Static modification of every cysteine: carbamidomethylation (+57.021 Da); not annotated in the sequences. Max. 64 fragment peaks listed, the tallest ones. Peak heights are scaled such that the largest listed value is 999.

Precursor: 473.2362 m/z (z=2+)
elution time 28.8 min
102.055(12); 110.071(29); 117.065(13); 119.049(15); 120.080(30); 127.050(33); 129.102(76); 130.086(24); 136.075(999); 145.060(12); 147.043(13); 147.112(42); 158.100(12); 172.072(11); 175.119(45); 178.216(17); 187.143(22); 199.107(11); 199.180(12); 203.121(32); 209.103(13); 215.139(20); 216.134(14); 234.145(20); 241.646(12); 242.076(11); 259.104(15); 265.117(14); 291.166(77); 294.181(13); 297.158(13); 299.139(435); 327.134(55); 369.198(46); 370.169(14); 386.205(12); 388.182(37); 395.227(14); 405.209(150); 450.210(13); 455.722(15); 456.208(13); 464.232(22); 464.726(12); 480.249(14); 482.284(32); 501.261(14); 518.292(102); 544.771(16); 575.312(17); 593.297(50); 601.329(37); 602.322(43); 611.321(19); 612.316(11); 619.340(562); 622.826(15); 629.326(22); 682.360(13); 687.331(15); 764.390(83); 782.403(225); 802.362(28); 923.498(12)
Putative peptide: YYTLNGSK [0.99]
Mods: none
Error: -2.6 ppm
Explained intensity: 81%
Backbone bonds with an ion: 7 of 7
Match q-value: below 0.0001
From protein: Very long-chain specific acyl-CoA dehydrogenase, mitochondrial (ACADVL, P49748)
Protein's organism: Homo sapiens
Residues the ladder does not order: none
Peak annotations: y1 = 147.11, y2 = 234.15, y3 = 291.17, y4 = 405.21, y5 = 518.29, y6 = 619.34, y7 = 782.40, b2 = 327.13, y1-H2O = 129.10, y1-NH3 = 130.09, y2-H2O = 216.13, y4-NH3 = 388.18, y6-H2O = 601.33, y7-H2O = 764.39, a2 = 299.14, p-H2O++ = 464.23, p-NH3++ = 464.73, int. GS-CO = 117.07, int. GS-H2O = 127.05, int. GS = 145.06, int. NG = 172.07, int. TL-CO = 187.14, int. TL = 215.14, int. NGS = 259.10, int. YT = 265.12, int. TLNG = 386.21, Y immonium = 136.08

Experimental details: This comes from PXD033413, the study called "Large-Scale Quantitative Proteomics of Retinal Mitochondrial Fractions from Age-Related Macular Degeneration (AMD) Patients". Organism: Homo sapiens. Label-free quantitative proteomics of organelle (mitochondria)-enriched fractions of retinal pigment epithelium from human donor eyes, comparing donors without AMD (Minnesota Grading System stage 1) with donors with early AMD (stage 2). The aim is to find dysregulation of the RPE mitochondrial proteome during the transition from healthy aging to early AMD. Sample conditions: material: retinal pigment epithelium, organelle-enriched fraction; clinical group: no AMD (Minnesota Grading System stage 1). The enzyme used for digestion was trypsin. Run on Orbitrap Fusion Lumos.